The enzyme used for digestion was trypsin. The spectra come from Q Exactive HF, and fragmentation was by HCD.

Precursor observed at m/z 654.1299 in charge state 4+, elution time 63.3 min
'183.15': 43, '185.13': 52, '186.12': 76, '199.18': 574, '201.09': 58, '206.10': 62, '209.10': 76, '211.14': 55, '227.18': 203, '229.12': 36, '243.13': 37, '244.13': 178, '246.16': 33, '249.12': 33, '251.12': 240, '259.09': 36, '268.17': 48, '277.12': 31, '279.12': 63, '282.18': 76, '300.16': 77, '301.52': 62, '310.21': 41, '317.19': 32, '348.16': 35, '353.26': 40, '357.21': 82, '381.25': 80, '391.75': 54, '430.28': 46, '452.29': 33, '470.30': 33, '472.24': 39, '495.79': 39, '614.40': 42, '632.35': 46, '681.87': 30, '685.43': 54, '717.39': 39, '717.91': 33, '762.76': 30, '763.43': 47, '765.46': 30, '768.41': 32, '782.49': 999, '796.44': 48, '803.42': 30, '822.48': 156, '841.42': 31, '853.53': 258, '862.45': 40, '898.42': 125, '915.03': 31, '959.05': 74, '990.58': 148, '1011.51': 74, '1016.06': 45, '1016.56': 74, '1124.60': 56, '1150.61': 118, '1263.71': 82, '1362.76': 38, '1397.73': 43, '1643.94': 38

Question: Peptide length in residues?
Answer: Residue count: 26.

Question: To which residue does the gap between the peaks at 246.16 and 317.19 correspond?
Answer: The residue matching the gap of 71.03 is alanine (A), residue mass 71.04.

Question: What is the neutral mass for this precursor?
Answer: 2612.490 Da, from (m/z − 1.00728) × 4.

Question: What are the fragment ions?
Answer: 246.16 [y2 +AR] | 317.19 [y3 +A] | 430.28 [y4 +L] | 614.40 [y6 +AL] | 685.43 [y7 +A] | 782.49 [y8 +P] | 391.75 [y8^2+] | 853.53 [y9 +A] | 990.58 [y10 +H] | 495.79 [y10^2+] | 1150.61 [y11 +C[+57.0215]] | 1263.71 [y12 +L] | 632.35 [y12^2+] | 1362.76 [y13 +V] | 717.39 [y14^2+ +A] | 1643.94 [y16 +PL] | 822.48 [y16^2+] | 915.03 [y18^2+ +GK] | 1016.06 [y20^2+ +DS] | 762.76 [y23^3+ +AAL] | 796.44 [y24^3+ +T] | 227.18 [b2 +LL] | 470.30 [b5 +TAA] | 765.46 [y8-17] | 310.21 [b3-18] | 381.25 [b4-18] | 452.29 [b5-18] | 199.18 [a2] | 183.15 [int PL-28] | 185.13 [int AL] | 186.12 [int GK] | 209.10 [int HA] | 211.14 [int PL] | 229.12 [int LD] | 244.13 [int TAA] | 282.18 [int PLA] | 300.16 [int ALD] | 357.21 [int LTAA] | 1016.56 [y20^2+ isotope]

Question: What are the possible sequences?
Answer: LLTAALDSGKPLAVLC[+57.0215]HAPAALLAAR
Assignment confidence: 99%

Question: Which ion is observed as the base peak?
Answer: m/z 782.49 represents y8, namely the last 8 residues (PAALLAAR), charge 1+.

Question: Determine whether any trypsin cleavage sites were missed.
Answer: The peptide contains none.

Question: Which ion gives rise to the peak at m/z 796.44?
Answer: Ion y24^3+ is the peak at m/z 796.44: the last 24 residues (TAALDSGKPLAVLCHAPAALLAAR), charge 3+.